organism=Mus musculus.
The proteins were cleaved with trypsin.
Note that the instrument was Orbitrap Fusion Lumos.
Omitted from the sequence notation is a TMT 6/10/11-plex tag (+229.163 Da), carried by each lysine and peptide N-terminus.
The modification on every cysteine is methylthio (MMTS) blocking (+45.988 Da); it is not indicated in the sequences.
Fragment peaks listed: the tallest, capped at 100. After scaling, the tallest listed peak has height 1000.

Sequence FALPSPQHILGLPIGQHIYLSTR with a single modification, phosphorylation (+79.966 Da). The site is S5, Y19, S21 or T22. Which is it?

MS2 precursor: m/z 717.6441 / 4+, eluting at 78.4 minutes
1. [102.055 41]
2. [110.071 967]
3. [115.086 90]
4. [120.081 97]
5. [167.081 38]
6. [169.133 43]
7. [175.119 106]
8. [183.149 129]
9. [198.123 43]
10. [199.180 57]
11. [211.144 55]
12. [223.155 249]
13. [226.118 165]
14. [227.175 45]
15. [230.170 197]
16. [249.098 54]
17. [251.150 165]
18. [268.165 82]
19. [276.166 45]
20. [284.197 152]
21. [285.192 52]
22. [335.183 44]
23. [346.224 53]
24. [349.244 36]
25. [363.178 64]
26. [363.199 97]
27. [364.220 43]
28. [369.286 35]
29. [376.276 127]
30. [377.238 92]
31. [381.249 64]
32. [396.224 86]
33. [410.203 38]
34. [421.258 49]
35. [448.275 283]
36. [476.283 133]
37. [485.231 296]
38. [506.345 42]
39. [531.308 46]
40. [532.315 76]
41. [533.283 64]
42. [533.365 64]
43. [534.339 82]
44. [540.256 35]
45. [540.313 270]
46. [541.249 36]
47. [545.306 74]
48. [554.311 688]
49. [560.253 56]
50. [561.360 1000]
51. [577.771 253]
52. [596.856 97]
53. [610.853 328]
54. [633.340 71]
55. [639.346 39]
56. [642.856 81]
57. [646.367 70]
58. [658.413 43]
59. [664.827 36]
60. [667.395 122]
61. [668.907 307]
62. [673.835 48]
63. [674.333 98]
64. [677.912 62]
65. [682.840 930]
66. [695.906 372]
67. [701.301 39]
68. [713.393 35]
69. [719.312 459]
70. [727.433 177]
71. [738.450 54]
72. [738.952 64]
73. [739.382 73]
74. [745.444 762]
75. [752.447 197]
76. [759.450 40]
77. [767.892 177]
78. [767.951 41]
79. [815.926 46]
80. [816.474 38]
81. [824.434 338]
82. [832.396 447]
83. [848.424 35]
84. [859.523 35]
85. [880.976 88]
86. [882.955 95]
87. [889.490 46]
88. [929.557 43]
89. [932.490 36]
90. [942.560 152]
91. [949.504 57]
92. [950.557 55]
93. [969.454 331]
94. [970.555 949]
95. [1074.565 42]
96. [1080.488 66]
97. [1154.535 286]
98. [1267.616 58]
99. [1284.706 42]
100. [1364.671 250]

Site = Y19; peptide = FALPSPQHILGLPIGQHIY(+79.97)LSTR. The ion evidence from y3 at 363.199 and y4 at 476.283 matches a modified Y19 and not a modification on S21. The fragment evidence, y2 at 276.166, y3 at 363.199 and y4 at 476.283, agrees with Y19 but not with T22. It is Y19, and not S5, that fits y11^2 at 682.840, b5 at 745.444 and b7 at 970.555.

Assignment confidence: secure
Peak labels:
* 175.12 = y1
* 276.17 = y2
* 363.20 = y3
* 476.28 = y4
* 719.31 = y5
* 832.40 = y6
* 969.45 = y7
* 485.23 = y7^2
* 1154.54 = y9
* 577.77 = y9^2
* 1267.62 = y10
* 1364.67 = y11
* 682.84 = y11^2
* 739.38 = y12^2
* 767.89 = y13^2
* 824.43 = y14^2
* 880.98 = y15^2
* 949.50 = y16^2
* 633.34 = y16^3
* 377.24 = b1
* 448.28 = b2
* 561.36 = b3
* 658.41 = b4
* 745.44 = b5
* 970.56 = b7
* 554.31 = b8^2
* 610.85 = b9^2
* 667.40 = b10^2
* 695.91 = b11^2
* 752.45 = b12^2
* 701.30 = y5-18
* 1080.49 = y8-17
* 540.26 = y8-18^2
* 673.84 = y11-18^2
* 674.33 = y11-17^2
* 815.93 = y14-17^2
* 727.43 = b5-18
* 545.31 = b8-18^2
* 349.24 = a1
* 533.37 = a3
* 942.56 = a7
* 713.39 = precursor-17^4
* 183.15 = internal-LP-28
* 198.12 = internal-PQ-28
* 199.18 = internal-IL-28
* 211.14 = internal-LP
* 223.16 = internal-HI-28
* 226.12 = internal-PQ
* 227.18 = internal-IL
* 251.15 = internal-HI
* 268.17 = internal-GLP
* 284.20 = internal-ILG
* 363.18 = internal-PQH
* 381.25 = internal-LGLP
* 396.22 = internal-PIGQ
* 410.20 = internal-PSPQ
* 421.26 = internal-HILG
* 533.28 = internal-PIGQH
* 646.37 = internal-PQHILG
* 110.07 = immonium H
* 120.08 = immonium F
* 230.17 = whole tag